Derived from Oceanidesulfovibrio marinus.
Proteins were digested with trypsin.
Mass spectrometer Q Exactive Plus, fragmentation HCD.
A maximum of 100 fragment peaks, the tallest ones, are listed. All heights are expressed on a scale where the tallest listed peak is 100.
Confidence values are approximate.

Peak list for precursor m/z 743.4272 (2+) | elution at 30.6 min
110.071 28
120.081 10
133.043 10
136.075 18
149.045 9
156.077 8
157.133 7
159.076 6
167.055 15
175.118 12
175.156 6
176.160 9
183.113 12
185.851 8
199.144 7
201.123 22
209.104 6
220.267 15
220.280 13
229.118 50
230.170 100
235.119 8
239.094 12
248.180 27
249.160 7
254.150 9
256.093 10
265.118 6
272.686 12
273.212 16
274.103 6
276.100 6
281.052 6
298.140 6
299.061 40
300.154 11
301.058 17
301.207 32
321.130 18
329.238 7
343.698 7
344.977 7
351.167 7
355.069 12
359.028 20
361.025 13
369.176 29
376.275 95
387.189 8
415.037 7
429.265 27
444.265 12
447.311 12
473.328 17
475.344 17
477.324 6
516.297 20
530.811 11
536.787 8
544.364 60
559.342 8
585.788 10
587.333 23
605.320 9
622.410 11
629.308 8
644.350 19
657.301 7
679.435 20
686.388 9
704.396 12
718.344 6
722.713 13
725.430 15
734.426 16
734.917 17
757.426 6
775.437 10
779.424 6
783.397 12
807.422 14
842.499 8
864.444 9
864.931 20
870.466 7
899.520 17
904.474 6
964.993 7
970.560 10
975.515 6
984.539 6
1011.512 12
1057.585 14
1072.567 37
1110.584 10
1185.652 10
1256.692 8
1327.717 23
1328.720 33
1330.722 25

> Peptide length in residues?
10 residues.

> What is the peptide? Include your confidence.
(+229.16)-AQSAGYGFVK(+229.16) (confidence 99%)

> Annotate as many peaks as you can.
{"imm. F": 120.081, "imm. Y": 136.075, "whole tag": 230.170, "a1": 273.212, "b1": 301.207, "y1": 376.275, "b2": 429.265, "y2": 475.344, "b3": 516.297, "a4": 559.342, "b4": 587.333, "y3": 622.410, "b5": 644.350, "y4": 679.435, "p-H2O^2": 734.426, "p-NH3^2": 734.917, "a6": 779.424, "b6": 807.422, "y5": 842.499, "b7": 864.444, "y6": 899.520, "y7": 970.560, "b8": 1011.512, "y8": 1057.585, "b9": 1110.584, "y9": 1185.652}

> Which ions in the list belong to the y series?
y1, y2, y3, y4, y5, y6, y7, y8 and y9.

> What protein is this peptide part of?
NAD(P)/FAD-dependent oxidoreductase (E8L03_06070, A0ABX6NKQ7), residues 385 to 394; number of other genes with the same peptide: 1.

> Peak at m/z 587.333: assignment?
m/z 587.333 is assigned as b4, that is, the first 4 residues (AQSA), charge 1+.